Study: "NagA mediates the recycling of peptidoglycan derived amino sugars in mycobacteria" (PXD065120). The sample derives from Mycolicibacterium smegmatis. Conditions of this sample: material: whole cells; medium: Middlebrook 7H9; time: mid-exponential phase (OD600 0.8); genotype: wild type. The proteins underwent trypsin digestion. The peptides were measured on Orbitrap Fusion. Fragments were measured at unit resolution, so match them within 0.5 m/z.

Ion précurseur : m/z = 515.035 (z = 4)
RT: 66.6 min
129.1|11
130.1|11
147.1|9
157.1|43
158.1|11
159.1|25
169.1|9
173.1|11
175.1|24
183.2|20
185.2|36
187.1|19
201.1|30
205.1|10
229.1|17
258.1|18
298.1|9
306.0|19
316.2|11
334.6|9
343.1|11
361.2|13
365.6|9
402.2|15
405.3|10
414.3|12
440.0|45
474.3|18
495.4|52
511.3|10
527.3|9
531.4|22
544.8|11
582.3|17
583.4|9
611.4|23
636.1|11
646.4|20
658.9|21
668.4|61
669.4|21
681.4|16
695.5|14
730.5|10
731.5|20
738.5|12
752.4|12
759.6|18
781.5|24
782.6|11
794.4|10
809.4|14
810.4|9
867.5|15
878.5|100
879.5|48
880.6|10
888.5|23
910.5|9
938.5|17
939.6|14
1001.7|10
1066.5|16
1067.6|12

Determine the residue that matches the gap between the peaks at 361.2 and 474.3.
Delta = 113.1; match: leucine or isoleucine (L/I) (residue mass 113.1).

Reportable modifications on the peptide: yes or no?
No reportable modification.

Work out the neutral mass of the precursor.
2056.111 Da, i.e. (m/z − 1.00728) × 4.

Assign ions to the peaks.
y1+ +R 175.1, y2+ +W 361.2, y3+ +L 474.3, y4+ +H 611.4, y5+ +G 668.4, y6+ +L 781.5, y7+ +P 878.5, y7++ 440.0, b2+ +IA 185.2, b4+ +WR 527.3, y1-H2O+ or a2+ 157.1, b6+ or b13++ 695.5, W immonium 159.1, y5+ iso1 669.4, y6+ iso1 782.6, y7+ iso1 879.5

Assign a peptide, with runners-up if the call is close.
IAWRPAVAGEQPLGHLWR
Chance of being right: 99%
Close rivals: nothing close

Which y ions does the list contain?
y1, y2, y3, y4, y5, y6 and y7.